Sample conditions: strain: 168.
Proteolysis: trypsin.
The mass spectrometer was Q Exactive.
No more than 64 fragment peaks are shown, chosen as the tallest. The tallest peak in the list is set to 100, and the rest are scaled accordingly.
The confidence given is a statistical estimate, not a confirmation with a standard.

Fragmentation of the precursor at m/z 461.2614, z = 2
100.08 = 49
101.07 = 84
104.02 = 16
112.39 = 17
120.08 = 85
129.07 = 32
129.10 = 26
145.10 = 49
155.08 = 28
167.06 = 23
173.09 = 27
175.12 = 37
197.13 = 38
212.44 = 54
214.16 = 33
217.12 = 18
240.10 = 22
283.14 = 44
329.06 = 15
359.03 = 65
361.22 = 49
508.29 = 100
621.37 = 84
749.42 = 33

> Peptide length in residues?
Length: 8 residues.

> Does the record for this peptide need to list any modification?
No modifications to list.

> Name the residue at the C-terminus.
Arginine (R)

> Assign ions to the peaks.
- y1, 175.12
- y3, 361.22
- y4, 508.29
- y5, 621.37
- y6, 749.42
- b2, 173.09
- b2-H2O, 155.08
- b3-H2O, 283.14
- a2, 145.10
- immonium Q, 101.07
- immonium F, 120.08

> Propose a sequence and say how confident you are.
ATQIFSVR
Estimated confidence: almost certain
Competing matches: none

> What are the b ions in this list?
b2.

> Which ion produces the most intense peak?
It is y4 at m/z 508.29: the last 4 residues (FSVR), charge 1+.